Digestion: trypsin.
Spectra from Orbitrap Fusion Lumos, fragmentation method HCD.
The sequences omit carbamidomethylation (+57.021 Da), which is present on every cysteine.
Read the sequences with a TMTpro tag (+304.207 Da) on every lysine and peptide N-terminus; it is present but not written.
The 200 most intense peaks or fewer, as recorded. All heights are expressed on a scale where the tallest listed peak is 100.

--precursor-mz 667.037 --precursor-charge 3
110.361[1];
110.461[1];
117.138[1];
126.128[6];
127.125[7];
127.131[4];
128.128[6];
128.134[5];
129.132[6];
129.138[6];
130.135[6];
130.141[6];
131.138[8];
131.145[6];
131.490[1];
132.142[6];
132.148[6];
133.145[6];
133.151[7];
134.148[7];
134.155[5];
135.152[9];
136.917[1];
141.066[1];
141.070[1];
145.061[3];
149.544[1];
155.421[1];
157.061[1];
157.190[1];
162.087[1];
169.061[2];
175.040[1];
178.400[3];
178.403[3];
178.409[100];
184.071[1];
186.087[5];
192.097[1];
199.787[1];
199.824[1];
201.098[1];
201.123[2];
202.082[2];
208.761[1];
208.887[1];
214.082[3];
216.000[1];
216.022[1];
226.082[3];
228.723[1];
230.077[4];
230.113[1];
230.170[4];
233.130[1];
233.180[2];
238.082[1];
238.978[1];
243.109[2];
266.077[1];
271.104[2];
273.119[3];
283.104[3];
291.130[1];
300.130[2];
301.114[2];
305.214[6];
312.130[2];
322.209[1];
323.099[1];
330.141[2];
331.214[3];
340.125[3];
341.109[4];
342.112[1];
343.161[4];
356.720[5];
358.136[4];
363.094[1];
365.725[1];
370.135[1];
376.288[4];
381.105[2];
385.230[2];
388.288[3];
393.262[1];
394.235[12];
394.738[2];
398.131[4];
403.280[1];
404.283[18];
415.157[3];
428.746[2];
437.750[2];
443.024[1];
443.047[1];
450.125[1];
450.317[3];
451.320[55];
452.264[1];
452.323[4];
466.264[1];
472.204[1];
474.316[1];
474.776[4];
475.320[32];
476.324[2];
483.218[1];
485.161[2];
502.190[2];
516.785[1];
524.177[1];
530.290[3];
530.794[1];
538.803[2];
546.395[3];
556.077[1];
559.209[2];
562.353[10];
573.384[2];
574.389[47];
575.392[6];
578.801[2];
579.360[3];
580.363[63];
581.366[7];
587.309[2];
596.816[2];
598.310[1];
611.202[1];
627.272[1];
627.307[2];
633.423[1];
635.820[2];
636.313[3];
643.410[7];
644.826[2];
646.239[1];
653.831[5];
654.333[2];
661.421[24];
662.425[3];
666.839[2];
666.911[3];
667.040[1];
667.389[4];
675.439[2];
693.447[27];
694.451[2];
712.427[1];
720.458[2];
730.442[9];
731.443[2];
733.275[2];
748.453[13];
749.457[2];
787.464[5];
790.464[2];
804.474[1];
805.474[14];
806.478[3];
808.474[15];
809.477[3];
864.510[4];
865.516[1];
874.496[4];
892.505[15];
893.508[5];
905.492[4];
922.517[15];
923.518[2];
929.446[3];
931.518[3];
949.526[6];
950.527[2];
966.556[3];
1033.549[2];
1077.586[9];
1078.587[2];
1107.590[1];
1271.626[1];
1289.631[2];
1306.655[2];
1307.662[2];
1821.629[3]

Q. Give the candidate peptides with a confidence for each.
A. VAVSSGSGQNDLEK
Posterior probability: 0.99
Runners-up: none close

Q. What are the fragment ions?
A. 580.363 y2 | 451.320 y1 | 574.389 b3 | 475.320 b2 | 693.447 y3 | 661.421 b4 | 404.283 b1 | 922.517 y5 | 808.474 y4 | 892.505 b7 | 805.474 b6 | 748.453 b5 | 562.353 y2-H2O | 730.442 b5-H2O | 135.152 reporter ion | 1077.586 b9 | 131.138 reporter ion | 581.366 y2 isotope | 133.151 reporter ion | 127.125 reporter ion | 134.148 reporter ion | 643.410 b4-H2O | 305.214 tag ion | 128.128 reporter ion | 132.148 reporter ion | 575.392 b3 isotope | 132.142 reporter ion | 949.526 b8 | 130.141 reporter ion | 129.132 reporter ion | 133.145 reporter ion | 129.138 reporter ion | 130.135 reporter ion | 126.128 reporter ion | 131.145 reporter ion | 787.464 b6-H2O | 128.134 reporter ion | 186.087 int(GQ) | 134.155 reporter ion | 893.508 b7 isotope | 864.510 a7 | 358.136 int(QND) | 127.131 reporter ion | 452.323 y1 isotope | 376.288 a1 | 874.496 b7-H2O | 230.077 int(ND) | 905.492 y5-NH3 | 343.161 int(NDL) | 931.518 b8-H2O | 273.119 int(SGQ) | 806.478 b6 isotope | 662.425 b4 isotope | 145.061 int(SG) | 809.477 y4 isotope | 546.395 a3 | 415.157 int(GQND) | 1078.587 b9 isotope | 694.451 y3 isotope | 1306.655 b11 | 749.457 b5 isotope | 923.518 y5 isotope | 675.439 y3-H2O | 790.464 y4-H2O | 476.324 b2 isotope | 330.141 int(GSGQ) | 1307.662 b11 isotope | 243.109 int(QN) | 950.527 b8 isotope | 720.458 a5 | 300.130 int(GQN) | 731.443 b5-H2O isotope | 1033.549 y6-NH3 | 1289.631 b11-NH3 | 202.082 int(GSG) | 184.071 int(GSG-H2O) | 865.516 a7 isotope | 516.785 y6-H2O(2+) | 633.423 a4 | 1107.590 y7 | 667.040 precursor(3+) | 472.204 int(NDLE)

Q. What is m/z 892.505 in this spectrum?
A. m/z: 892.505 | Ion: b7 | Description: the first 7 residues (VAVSSGS), charge 1+

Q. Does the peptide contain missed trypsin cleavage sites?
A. None.

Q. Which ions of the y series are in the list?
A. y1, y2, y3, y4, y5 and y7.

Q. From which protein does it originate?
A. GMP reductase 1 (GMPR, P36959), residues 99 to 112.